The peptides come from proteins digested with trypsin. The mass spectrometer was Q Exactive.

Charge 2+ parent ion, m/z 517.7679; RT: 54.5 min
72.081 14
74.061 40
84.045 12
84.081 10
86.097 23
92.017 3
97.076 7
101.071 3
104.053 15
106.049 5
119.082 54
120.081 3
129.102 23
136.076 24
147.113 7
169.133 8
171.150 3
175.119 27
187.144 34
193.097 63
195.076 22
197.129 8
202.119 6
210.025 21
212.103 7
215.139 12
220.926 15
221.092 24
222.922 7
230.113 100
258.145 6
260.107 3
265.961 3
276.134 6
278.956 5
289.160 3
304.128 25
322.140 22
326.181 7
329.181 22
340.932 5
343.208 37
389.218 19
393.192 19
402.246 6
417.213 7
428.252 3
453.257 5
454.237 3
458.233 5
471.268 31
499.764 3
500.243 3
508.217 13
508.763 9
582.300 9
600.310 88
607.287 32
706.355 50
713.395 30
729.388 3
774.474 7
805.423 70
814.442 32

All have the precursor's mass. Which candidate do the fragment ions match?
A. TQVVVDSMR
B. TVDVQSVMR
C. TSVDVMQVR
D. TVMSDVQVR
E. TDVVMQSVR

Option A, TQVVVDSMR.

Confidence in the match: 99%
What each peak is:
- 72.081: immonium V
- 74.061: a_1
- 84.045: immonium Q-NH3
- 101.071: immonium Q
- 104.053: immonium M
- 175.119: y_1
- 202.119: a_2
- 212.103: b_2-H2O
- 230.113: b_2
- 329.181: b_3
- 393.192: y_3
- 428.252: b_4
- 508.217: y_4
- 508.763: precursor-H2O(2+)
- 607.287: y_5
- 706.355: y_6
- 805.423: y_7
Probable co-eluting peptide: GYTIEQPAR (2+, m/z 517.77): b_2 221.092, b_3 322.140, y_3 343.208, y_4 471.268, y_5 600.310, y_6 713.395, y_7 814.442